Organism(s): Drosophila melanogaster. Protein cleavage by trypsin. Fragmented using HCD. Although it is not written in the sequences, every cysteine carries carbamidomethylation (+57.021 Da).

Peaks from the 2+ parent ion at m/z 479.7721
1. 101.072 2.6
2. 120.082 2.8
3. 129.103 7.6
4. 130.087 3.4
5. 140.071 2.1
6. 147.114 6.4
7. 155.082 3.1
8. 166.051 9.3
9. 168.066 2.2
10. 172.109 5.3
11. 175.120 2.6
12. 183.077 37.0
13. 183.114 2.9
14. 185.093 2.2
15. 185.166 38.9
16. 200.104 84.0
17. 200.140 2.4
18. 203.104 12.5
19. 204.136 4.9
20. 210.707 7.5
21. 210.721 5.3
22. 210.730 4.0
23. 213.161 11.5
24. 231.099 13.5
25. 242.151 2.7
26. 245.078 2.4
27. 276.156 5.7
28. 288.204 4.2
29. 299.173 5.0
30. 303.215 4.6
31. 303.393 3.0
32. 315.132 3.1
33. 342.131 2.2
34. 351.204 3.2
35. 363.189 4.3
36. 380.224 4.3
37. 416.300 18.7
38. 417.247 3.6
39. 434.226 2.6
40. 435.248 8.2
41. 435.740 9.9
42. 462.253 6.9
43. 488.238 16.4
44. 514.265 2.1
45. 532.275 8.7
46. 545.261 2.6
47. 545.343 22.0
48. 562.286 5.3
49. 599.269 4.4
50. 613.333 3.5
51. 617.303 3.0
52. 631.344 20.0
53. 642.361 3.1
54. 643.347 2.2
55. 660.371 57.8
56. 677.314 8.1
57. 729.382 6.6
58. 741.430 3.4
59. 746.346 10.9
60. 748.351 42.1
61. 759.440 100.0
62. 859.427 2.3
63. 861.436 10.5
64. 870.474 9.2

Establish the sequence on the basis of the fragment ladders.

The precursor at m/z 479.7721 with charge 2+ has a neutral mass of 957.530 Da.

y series read C-terminus first; origin at water plus a proton (19.018):
y1 147.114: +128.096 = K
y2 303.215: +156.101 = R
y3 416.300: +113.085 = L/I
y4 545.343: +129.043 = E
y5 660.371: +115.028 = D
y6 759.440: +99.069 = V
Going from the last y ion to the whole peptide (MH+): 199.10 = a gap, perhaps A + Q

The b series is read from the N-terminus and starts from a proton (1.007):
b2 200.104: +199.097 = a gap, perhaps A + Q
b3 299.173: +99.069 = V

Partial sequence: [gap 199.097]VDELRK. Mass does not tell L from I, so L stands for either.

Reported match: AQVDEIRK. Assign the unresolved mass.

199.097 Da is AQ, whose residues add up to 199.096.
Its calculated mass is 957.524 Da, and the precursor gives 957.530.

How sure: 99%
Marked peaks: {"imm(Q)": 101.072, "y1-H2O+": 129.103, "y1-NH3+": 130.087, "y1+": 147.114, "a2+": 172.109, "b2-NH3+": 183.077, "b2+": 200.104, "DE internal": 245.078, "b3+": 299.173, "y2+": 303.215, "y6++": 380.224, "y3+": 416.300, "y7-H2O++": 435.248, "y7-NH3++": 435.740, "DEIR internal": 514.265, "y4+": 545.343, "y5-H2O+": 642.361, "y5-NH3+": 643.347, "y5+": 660.371, "y6-H2O+": 741.430, "y6+": 759.440, "y7-NH3+": 870.474}
Looks chimeric with: VLADQATDK (2+), giving b2+ 213.161, y3+ 363.189, y4+ 434.226, y5+ 562.286, y6+ 677.314, y7+ 748.351, y8+ 861.436